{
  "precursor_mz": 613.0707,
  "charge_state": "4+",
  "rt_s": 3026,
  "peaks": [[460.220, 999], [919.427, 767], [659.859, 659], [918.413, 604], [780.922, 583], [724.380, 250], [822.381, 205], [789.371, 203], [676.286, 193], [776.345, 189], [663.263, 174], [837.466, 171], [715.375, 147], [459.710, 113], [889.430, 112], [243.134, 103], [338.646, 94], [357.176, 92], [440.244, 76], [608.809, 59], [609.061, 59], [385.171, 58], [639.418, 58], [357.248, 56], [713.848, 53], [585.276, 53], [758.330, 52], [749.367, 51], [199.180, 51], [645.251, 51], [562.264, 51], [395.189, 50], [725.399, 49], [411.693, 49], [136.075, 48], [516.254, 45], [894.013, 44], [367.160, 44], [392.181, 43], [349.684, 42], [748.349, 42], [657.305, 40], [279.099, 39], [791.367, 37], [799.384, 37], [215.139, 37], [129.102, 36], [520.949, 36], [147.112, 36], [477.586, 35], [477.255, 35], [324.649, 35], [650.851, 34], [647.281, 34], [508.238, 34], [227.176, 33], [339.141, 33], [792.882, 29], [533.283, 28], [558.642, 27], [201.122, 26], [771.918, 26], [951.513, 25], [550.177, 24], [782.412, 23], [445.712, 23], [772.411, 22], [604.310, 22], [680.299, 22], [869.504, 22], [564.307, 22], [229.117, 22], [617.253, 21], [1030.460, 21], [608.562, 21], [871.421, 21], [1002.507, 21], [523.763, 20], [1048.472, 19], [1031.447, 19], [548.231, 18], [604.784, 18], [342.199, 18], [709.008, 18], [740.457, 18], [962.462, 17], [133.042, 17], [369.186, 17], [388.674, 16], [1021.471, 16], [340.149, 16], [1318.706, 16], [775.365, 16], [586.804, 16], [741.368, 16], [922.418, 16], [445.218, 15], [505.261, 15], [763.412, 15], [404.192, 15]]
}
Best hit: LN[-17.0265]SSYDLLIEPQSHETPGKPLK
Confidence: likely, 70%
Measured neutral mass: 2448.254 Da
Assigned peaks:
129.102,y1-H2O
136.075,immonium Y
147.112,y1
342.199,int DLL
357.176,a4
357.248,y3
367.160,b4-H2O
385.171,b4
392.181,int YDL
440.244,y12+++
505.261,int YDLL
520.949,y14+++
548.231,b5
558.642,y15+++
608.562,precursor-H2O++++
608.809,precursor-NH3++++
609.061,precursor-NH3++++ iso1
639.418,y6
645.251,b6-H2O
650.851,y12-H2O++
659.859,y12++
663.263,b6
680.299,int PQSHET
715.375,y13-H2O++
724.380,y13++
740.457,y7
748.349,a7
758.330,b7-H2O
771.918,y14-H2O++
772.411,y14-NH3++
776.345,b7
780.922,y14++
837.466,y15++
869.504,y8
871.421,b8-H2O
889.430,b8
894.013,y16++
951.513,y17++
1002.507,b9
1318.706,y12

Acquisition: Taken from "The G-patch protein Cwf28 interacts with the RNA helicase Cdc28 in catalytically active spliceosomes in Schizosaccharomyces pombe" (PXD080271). Source organism: Schizosaccharomyces pombe. Sample conditions: strain: h- cwf28-TAP::KanMX4; genotype: Cwf28 C-terminally TAP-tagged; material: tandem affinity purification eluate from cells; treatment: bait: Cwf28-TAP; medium: YE + 5S, 32 °C; extract: tandem affinity purification, tryptic digest. Cleaved with trypsin. Instrument: LTQ Orbitrap Elite (fragmentation by HCD).